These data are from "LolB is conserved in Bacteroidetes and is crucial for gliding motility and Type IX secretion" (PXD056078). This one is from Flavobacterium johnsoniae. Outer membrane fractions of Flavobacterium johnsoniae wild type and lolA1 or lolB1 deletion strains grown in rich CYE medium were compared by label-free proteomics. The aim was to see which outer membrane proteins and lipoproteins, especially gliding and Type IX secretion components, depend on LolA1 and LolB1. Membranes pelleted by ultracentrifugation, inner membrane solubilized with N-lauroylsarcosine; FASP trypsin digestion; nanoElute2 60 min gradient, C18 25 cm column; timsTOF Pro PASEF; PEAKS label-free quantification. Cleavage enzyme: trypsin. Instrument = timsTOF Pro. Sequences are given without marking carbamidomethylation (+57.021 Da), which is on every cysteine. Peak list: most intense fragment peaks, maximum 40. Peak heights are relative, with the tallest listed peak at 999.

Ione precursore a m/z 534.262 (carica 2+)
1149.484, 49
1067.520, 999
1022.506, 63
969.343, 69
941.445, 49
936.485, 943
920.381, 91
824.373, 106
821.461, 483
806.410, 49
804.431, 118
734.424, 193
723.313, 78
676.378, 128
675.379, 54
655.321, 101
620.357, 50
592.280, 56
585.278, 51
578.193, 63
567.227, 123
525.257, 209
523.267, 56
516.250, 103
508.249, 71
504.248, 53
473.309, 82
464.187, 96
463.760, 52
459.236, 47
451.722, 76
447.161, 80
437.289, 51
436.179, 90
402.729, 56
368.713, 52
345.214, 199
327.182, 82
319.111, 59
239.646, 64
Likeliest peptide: MN(deam)SNFKPTK 0.99
Matched intensity: 61%
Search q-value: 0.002
Protein: Outer membrane receptor for ferrienterochelin and colicins (SAMN05444388_103236, A0A1M5KW87)
Position in protein: 688-696
Neutral mass: 1066.509 Da
Order taken from the database: N4-F5, P7-K9
Ions assigned: y3 at 345.214, y4 at 473.309, precursor-18^2 at 525.257, b5-17 at 578.193, b6 at 723.313, y6 at 734.424, y7-17 at 804.431, y7 at 821.461, y8 at 936.485, precursor at 1067.520